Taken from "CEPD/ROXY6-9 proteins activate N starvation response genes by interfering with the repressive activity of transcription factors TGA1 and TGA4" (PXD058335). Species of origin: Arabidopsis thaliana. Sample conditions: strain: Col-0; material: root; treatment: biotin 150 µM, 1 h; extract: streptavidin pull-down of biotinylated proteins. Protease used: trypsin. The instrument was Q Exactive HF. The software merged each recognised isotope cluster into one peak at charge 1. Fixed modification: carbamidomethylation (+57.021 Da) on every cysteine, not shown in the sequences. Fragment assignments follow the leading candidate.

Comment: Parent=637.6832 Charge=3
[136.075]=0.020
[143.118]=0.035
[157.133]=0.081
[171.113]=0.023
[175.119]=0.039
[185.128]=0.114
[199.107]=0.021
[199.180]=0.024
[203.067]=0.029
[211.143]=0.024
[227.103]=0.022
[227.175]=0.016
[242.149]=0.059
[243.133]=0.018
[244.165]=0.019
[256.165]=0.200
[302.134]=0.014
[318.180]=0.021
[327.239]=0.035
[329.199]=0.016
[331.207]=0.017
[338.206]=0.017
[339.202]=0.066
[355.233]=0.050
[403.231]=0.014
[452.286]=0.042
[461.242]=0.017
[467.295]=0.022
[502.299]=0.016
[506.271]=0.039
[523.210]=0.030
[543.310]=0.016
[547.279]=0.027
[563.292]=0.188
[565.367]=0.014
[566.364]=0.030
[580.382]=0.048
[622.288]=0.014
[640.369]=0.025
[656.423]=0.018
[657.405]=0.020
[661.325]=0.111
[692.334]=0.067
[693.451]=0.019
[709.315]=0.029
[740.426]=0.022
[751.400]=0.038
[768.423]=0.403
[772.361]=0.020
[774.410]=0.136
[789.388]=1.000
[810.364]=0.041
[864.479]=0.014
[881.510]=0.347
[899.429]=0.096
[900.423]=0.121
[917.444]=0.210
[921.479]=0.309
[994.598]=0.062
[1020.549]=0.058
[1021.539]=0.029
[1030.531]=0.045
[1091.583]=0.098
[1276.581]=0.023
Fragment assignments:
175.119: y(1) +R
506.271: y(4) +PSF
563.292: y(5) +G
692.334: y(6) +E
789.388: y(7) +P
917.444: y(8) +Q
1030.531: y(9) +I
203.067: b(2) +SD
302.134: b(3) +V
640.369: b(6) +KPL
768.423: b(7) +Q
881.510: b(8) +I
994.598: b(9) +I
772.361: y(7)-NH3
899.429: y(8)-H2O
900.423: y(8)-NH3
751.400: b(7)-NH3
864.479: b(8)-NH3
740.426: a(7)
199.107: PE-CO internal
199.180: II-CO internal
211.143: PL internal
227.103: PE internal
227.175: II internal
242.149: LQ internal
339.202: PLQ internal
355.233: LQI internal
452.286: PLQI internal
467.295: KPLQ internal
565.367: PLQII internal
Best candidate: SDVKPLQIIQPEGPSFR
Confidence: almost certain
Lower-ranked matches: nothing close
Chemical formula: C86H139N23O26 | Mass error: +0.8 ppm | Explained intensity: 65% | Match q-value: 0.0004 | Measured neutral mass: 1910.028 Da